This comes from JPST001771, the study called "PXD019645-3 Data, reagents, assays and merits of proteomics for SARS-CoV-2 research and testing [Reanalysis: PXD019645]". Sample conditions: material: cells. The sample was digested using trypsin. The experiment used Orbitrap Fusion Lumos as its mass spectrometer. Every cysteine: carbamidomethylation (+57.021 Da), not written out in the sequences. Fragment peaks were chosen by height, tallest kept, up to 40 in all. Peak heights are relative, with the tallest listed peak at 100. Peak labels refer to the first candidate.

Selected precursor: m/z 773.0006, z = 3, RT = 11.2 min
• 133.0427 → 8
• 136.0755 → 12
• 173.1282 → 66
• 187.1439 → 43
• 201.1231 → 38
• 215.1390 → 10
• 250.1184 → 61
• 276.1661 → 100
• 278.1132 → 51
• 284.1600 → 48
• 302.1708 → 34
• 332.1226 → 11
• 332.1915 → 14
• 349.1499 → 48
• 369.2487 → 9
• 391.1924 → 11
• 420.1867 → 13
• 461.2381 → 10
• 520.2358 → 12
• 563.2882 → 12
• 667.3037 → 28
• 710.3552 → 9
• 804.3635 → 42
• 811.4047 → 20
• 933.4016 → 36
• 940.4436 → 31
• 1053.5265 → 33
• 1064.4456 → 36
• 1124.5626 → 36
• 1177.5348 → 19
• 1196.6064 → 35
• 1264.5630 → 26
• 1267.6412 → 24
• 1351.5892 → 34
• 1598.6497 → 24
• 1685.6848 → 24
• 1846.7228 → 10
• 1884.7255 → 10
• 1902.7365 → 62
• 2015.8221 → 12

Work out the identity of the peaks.
276.1661	y2
391.1924	y3
520.2358	y4
667.3037	y5
804.3635	y6
933.4016	y7
1064.4456	y8
1177.5348	y9
1264.5630	y10
1351.5892	y11
1598.6497	y13
1685.6848	y14
1902.7365	y16
2015.8221	y17
201.1231	b2
302.1708	b3
1884.7255	y16-H2O
284.1600	b3-H2O
173.1282	a2
187.1439	LT-CO internal
215.1390	LT internal
133.0427	C(cam) immonium

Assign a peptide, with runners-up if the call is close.
SLTIGCSSCSSLMEHFEDTR [99%]

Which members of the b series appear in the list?
b2 and b3.

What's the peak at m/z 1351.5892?
Ion y11 is the peak at m/z 1351.5892: the last 11 residues (SSLMEHFEDTR), charge 1+.

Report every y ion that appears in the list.
y2, y3, y4, y5, y6, y7, y8, y9, y10, y11, y13, y14, y16 and y17.